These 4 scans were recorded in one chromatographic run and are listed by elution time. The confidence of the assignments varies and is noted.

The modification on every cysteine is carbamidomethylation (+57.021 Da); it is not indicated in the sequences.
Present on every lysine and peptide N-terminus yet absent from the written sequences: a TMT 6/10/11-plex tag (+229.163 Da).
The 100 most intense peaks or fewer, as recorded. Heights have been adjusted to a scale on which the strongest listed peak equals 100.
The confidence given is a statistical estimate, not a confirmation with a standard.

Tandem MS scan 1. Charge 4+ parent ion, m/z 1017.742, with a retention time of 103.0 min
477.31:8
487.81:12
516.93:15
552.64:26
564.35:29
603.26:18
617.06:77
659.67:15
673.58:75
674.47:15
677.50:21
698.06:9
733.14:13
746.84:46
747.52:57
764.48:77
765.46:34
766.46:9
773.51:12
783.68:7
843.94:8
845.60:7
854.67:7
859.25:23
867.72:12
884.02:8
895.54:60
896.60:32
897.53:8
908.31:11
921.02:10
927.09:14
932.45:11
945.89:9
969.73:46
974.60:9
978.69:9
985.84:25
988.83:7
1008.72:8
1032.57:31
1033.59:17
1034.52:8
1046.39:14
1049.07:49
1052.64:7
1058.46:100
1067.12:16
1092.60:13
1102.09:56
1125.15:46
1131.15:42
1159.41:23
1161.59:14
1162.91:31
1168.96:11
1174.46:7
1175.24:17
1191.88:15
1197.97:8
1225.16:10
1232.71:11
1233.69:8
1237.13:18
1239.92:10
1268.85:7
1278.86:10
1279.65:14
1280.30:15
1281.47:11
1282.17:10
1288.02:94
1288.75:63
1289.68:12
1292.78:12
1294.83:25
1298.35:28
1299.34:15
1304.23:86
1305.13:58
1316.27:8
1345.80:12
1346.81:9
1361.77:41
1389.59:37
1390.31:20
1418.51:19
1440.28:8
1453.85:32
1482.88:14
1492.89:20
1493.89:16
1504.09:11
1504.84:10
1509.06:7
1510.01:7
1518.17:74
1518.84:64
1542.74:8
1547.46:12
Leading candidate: EKEEEELFPESERPEMLSEQEHMSISGSSAR at M+2
Estimated probability: 0.65
Other candidates: EKEEEELFPESERPEMLSEQ(deam)EHMSISGSSAR at M+1 (0.35)
Interpreted peaks (best match):
m/z 1288.02: y23++
m/z 764.48: y8+
m/z 617.06: b6++
m/z 673.58: b7++
m/z 1518.17: b21++
m/z 895.54: y9+
m/z 746.84: b8++
m/z 1131.15: y20++
m/z 1389.59: b19++
m/z 765.46: y8+ isotope
m/z 896.60: y9+ isotope
m/z 1032.57: y10+
m/z 564.35: y6+
m/z 552.64: b5++
m/z 1159.41: b15++
m/z 677.50: y7+
m/z 1492.89: b8+
m/z 1033.59: y10+ isotope
m/z 1493.89: b8+ isotope
m/z 516.93: y10++
m/z 1161.59: y11+
m/z 1046.39: b13++
m/z 1345.80: b7+
m/z 487.81: b4++
m/z 1232.71: b6+
m/z 1346.81: b7+ isotope
m/z 974.60: b4+
m/z 477.31: y5+
m/z 1233.69: b6+ isotope
m/z 783.68: y21+++
m/z 1174.46: y21++
m/z 845.60: b3+
m/z 854.67: b17+++

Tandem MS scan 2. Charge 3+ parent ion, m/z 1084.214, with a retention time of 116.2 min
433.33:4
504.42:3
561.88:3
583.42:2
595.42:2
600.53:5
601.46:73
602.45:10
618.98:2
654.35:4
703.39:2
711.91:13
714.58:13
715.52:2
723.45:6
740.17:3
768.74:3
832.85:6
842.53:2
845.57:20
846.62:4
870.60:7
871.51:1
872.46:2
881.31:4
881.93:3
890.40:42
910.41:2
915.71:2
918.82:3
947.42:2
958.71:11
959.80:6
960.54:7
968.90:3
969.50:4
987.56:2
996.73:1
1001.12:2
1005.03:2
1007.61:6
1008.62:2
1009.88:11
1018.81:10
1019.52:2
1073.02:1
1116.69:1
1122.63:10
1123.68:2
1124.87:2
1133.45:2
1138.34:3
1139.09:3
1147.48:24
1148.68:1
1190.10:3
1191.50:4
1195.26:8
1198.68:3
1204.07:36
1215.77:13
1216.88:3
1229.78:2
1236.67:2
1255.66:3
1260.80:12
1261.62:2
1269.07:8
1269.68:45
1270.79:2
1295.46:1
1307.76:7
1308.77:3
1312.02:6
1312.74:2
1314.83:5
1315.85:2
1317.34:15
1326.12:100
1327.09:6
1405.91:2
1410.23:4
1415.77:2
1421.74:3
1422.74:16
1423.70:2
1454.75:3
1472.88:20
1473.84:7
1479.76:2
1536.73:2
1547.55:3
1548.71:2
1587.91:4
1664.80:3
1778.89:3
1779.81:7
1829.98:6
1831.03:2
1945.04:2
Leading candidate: GGPPGQFHDNAN(deam)GGQNGTVQEIMIPAGK
Estimated probability: 0.90
Interpreted peaks:
m/z 1326.12: b24++
m/z 601.46: y4+
m/z 890.40: b16++
m/z 1204.07: b22++
m/z 1147.48: b21++
m/z 1472.88: y12+
m/z 845.57: y6+
m/z 1422.74: b12+
m/z 711.91: b12++
m/z 1215.77: y9+
m/z 714.58: y5+
m/z 958.71: y7+
m/z 1009.88: b19-H2O++ or b19-NH3++
m/z 1018.81: b19++
m/z 1122.63: b9+ or y20++
m/z 602.45: y4+ isotope
m/z 1269.07: b23++
m/z 870.60: b7+
m/z 1307.76: b11+
m/z 959.80: y7+ isotope
m/z 1007.61: b8+
m/z 723.45: b6+
m/z 1314.83: y10+
m/z 433.33: y2+
m/z 846.62: y6+ isotope
m/z 654.35: b11++
m/z 504.42: y3+
m/z 1216.88: y9+ isotope
m/z 1255.66: y22-H2O++
m/z 1664.80: b15+
m/z 561.88: b9++
m/z 1308.77: b11+ isotope
m/z 1778.89: b16+
m/z 1008.62: b8+ isotope
m/z 618.98: b10++
m/z 1236.67: b10+
m/z 1405.91: y25++
m/z 1423.70: b12+ isotope
m/z 1315.85: y10+ isotope
m/z 1479.76: b13+
m/z 715.52: y5+ isotope
m/z 595.42: b5+
m/z 1536.73: b14+
m/z 871.51: b7+ isotope

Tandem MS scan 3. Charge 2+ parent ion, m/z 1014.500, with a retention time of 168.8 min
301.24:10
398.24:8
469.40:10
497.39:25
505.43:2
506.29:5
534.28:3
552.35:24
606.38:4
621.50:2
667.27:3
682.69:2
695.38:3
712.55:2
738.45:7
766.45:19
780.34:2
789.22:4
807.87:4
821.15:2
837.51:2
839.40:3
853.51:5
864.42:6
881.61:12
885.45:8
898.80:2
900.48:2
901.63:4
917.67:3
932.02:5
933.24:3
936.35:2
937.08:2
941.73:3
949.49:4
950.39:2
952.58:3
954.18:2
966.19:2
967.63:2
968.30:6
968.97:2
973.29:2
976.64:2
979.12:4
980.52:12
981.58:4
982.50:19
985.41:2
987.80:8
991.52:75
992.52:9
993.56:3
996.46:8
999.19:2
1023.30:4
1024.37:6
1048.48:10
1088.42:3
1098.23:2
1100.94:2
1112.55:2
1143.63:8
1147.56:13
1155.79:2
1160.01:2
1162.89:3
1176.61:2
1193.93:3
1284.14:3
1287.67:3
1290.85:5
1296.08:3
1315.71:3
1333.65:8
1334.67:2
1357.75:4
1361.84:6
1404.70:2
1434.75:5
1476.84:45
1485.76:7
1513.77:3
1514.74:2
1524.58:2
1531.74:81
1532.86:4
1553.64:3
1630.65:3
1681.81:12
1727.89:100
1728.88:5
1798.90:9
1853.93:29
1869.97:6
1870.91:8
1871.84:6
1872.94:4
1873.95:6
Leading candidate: APVPTGEVYFADS(fo)FDR
Estimated probability: 0.85
Interpreted peaks:
m/z 1727.89: y15+
m/z 1531.74: y13+
m/z 1476.84: b12+
m/z 1853.93: b15+
m/z 497.39: b3+
m/z 552.35: y4+
m/z 766.45: y13++
m/z 1147.56: y9+
m/z 980.52: b8+
m/z 881.61: b7+
m/z 301.24: b1+
m/z 469.40: a3+
m/z 1048.48: y8+
m/z 1333.65: y11+
m/z 1143.63: b9+
m/z 885.45: y7+
m/z 398.24: b2+
m/z 738.45: y6+
m/z 1361.84: b11+
m/z 1290.85: b10+
m/z 1728.88: y15+ isotope
m/z 1434.75: y12+
m/z 853.51: a7+
m/z 1532.86: y13+ isotope
m/z 981.58: b8+ isotope
m/z 1513.77: y13-H2O+
m/z 952.58: a8+
m/z 534.28: y4-H2O+
m/z 1315.71: y11-H2O+
m/z 1334.67: y11+ isotope

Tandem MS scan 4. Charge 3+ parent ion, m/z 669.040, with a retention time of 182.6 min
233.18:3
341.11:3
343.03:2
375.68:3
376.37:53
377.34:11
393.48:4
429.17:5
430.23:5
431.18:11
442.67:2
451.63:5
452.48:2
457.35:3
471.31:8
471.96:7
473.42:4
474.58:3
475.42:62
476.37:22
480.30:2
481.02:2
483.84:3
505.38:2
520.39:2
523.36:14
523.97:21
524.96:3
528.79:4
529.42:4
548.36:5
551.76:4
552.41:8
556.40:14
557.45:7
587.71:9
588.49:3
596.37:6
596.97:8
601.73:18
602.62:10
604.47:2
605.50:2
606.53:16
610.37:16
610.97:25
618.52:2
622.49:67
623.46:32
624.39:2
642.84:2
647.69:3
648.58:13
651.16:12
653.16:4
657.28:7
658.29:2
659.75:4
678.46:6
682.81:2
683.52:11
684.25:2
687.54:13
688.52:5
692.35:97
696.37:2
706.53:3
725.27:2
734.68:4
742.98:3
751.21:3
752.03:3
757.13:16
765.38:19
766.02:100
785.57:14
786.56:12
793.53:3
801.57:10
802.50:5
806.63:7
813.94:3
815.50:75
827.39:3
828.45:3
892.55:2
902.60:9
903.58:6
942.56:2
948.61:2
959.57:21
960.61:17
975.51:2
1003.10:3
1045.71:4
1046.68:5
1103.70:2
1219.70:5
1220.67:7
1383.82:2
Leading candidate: NLVMNTGPYYFVK at M+1
Estimated probability: 0.90
Other candidates: NLVMN(deam)TGPYYFVK (0.05)
Interpreted peaks (best match):
m/z 692.35: b10++
m/z 622.49: y3+
m/z 475.42: y2+
m/z 376.37: y1+
m/z 623.46: y3+ isotope
m/z 476.37: y2+ isotope
m/z 959.57: b7+
m/z 765.38: b11++
m/z 610.37: b9++
m/z 785.57: y4+
m/z 523.36: y6++
m/z 556.40: b3+
m/z 687.54: b4+
m/z 377.34: y1+ isotope
m/z 801.57: b5+
m/z 902.60: b6+
m/z 903.58: b6+ isotope
m/z 1219.70: b9+
m/z 802.50: b5+ isotope
m/z 688.52: b4+ isotope
m/z 1045.71: y6+
m/z 457.35: b2+
m/z 604.47: y3-H2O+
m/z 480.30: b7++
m/z 948.61: y5+

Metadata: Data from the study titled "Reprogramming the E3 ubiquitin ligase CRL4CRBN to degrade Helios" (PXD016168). Taxon: Homo sapiens. The sample: run type: fraction series; strain: Jurkat; material: cells; health: T-cell acute lymphoblastic leukemia cell line; time: 4 hours; tmt channels: vehicle (DMSO) x3, ALV1 1 µM, ALV2 1 µM; fraction: 14. Digested with trypsin. Spectra were recorded on Orbitrap Fusion Lumos using CID fragmentation. Low-resolution MS/MS; allow 0.5 m/z on fragment masses.